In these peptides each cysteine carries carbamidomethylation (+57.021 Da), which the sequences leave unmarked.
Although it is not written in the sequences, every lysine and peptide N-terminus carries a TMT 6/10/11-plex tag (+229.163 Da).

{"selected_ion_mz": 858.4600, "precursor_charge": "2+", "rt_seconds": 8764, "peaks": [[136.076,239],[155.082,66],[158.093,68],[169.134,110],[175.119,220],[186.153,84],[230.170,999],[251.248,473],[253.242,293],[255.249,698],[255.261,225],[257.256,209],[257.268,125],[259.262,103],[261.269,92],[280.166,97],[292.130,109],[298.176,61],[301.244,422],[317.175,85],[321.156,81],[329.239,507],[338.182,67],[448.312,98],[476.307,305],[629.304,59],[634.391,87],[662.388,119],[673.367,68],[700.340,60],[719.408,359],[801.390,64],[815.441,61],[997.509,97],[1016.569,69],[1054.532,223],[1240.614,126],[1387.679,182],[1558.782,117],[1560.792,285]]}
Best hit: VFWGPVTAYQYR [0.99]
Elemental formula: C81[13C]4H119N18[15N]O19; Precursor error: +1.2 ppm; Bonds covered: 9 of 11; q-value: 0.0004; Source protein: Flavin-containing monooxygenase (A0A3Q2DPN1); Residues: 419-430; Observed mass: 1714.905 Da; Order not fixed by the main ion series: P5-V6, Y9-Q10
Peaks accounted for: 175.119 (y1 +R); 338.182 (y2 +Y); 629.304 (y4 +YQ); 700.340 (y5 +A); 801.390 (y6 +T); 997.509 (y8 +PV); 1054.532 (y9 +G); 1240.614 (y10 +W); 1387.679 (y11 +F); 329.239 (b1 +V); 476.307 (b2 +F); 662.388 (b3 +W); 719.408 (b4 +G); 1016.569 (b7 +PVT); 158.093 (y1-NH3); 321.156 (y2-NH3); 301.244 (a1); 448.312 (a2); 634.391 (a3); 155.082 (int(GP)); 280.166 (int(PVT-H2O)); 292.130 (int(YQ)); 298.176 (int(PVT)); 136.076 (immonium Y); 230.170 (tag ion)

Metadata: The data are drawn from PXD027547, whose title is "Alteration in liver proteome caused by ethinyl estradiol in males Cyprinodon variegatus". Organism of origin: Cyprinodon variegatus. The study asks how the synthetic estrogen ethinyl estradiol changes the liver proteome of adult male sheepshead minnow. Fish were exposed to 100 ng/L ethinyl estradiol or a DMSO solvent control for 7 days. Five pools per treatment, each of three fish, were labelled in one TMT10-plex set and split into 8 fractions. The sample: run type: fraction series; material: liver; sex: male; TMT mix: 5 ethinyl estradiol 100 ng/L pools and 5 solvent control (DMSO) pools; time: 7 days exposure. Peptides were generated by digestion with trypsin. MS/MS acquired on LTQ Orbitrap Elite.